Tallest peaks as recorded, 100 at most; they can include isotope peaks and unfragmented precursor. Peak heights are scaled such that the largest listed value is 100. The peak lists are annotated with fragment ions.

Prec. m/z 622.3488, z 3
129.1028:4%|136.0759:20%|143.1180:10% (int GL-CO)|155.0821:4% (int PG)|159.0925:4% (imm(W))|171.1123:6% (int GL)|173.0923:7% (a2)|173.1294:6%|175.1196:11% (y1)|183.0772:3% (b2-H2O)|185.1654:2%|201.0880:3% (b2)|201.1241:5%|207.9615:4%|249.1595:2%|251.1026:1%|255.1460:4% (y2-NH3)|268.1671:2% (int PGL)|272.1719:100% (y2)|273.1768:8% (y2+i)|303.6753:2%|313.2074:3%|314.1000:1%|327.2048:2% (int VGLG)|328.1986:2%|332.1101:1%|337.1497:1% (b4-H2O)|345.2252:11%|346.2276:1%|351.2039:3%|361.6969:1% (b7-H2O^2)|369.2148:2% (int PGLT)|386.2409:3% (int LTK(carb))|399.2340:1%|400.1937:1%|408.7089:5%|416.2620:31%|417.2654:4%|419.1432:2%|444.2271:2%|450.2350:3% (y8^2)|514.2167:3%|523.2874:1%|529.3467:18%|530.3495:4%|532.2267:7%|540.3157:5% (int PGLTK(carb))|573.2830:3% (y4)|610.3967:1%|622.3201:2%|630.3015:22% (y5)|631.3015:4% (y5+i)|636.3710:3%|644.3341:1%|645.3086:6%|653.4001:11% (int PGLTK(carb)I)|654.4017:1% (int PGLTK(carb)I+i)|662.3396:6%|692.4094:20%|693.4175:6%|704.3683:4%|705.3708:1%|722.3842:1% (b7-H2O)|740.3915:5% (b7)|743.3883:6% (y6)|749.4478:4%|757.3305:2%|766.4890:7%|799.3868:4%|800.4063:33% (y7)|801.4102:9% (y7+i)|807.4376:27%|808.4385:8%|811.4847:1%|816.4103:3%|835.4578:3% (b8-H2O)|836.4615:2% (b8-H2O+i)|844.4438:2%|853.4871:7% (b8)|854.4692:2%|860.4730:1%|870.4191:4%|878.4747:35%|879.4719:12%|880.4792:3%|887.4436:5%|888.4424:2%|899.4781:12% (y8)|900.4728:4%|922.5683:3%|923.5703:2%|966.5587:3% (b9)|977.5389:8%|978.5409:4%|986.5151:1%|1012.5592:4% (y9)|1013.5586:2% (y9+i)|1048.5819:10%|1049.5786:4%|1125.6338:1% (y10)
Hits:
1) EAPGLTK(carb)ILVGLGWDPR - 90%
Elemental formula: C85H137N23O24
Mass error: +2.1 ppm
Intensity explained: 46%
Cleavages seen: 10 of 16
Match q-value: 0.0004

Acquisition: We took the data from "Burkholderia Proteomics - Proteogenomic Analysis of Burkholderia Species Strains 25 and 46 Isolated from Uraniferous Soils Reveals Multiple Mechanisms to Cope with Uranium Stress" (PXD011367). The sample was prepared from Burkholderia sp. H5.7(2011). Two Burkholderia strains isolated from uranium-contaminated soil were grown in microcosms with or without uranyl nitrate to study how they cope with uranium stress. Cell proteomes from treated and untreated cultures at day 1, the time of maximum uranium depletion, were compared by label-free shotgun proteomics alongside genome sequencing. Conditions of this sample: strain: SRS-46; genome: SAMN08567954; material: cells; treatment: uranyl nitrate; dose: 1000 µM uranium; time: 1 day; medium: 4 M medium with 0.04% yeast extract. Protease for the digest: trypsin. Spectra were acquired on Q Exactive.